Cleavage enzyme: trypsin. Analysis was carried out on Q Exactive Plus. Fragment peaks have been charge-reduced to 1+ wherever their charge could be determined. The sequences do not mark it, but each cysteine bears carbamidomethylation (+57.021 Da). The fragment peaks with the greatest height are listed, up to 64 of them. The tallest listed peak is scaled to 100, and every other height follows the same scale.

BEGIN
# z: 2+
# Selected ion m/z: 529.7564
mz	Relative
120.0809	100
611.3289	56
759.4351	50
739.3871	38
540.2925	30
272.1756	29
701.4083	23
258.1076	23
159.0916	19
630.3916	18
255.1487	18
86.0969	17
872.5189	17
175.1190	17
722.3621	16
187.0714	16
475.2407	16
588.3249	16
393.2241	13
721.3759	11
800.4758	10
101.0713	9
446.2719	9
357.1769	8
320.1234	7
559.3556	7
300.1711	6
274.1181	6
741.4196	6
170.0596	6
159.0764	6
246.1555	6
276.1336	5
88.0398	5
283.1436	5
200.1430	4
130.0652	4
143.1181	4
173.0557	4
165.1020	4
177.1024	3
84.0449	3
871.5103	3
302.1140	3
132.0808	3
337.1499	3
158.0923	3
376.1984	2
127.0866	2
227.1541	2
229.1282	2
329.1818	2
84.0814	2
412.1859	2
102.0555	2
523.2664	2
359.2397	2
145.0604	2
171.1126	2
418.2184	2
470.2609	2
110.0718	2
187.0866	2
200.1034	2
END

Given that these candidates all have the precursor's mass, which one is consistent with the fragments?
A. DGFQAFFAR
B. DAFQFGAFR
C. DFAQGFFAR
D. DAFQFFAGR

Choose A, DGFQAFFAR. For the b and y ions, the match counts are 8 for A, 3 for B, 4 for C and 2 for D.

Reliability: near certain, 99%
Peak assignments:
* 84.0449 = imm Q-NH3
* 88.0398 = a1
* 101.0713 = imm Q
* 120.0809 = imm F
* 145.0604 = a2
* 158.0923 = y1-NH3
* 173.0557 = b2
* 175.1190 = y1
* 200.1034 = int QA
* 229.1282 = y2-NH3
* 246.1555 = y2
* 276.1336 = int FQ
* 302.1140 = b3-H2O
* 320.1234 = b3
* 376.1984 = y3-NH3
* 393.2241 = y3
* 523.2664 = y4-NH3
* 540.2925 = y4
* 611.3289 = y5
* 722.3621 = y6-NH3
* 739.3871 = y6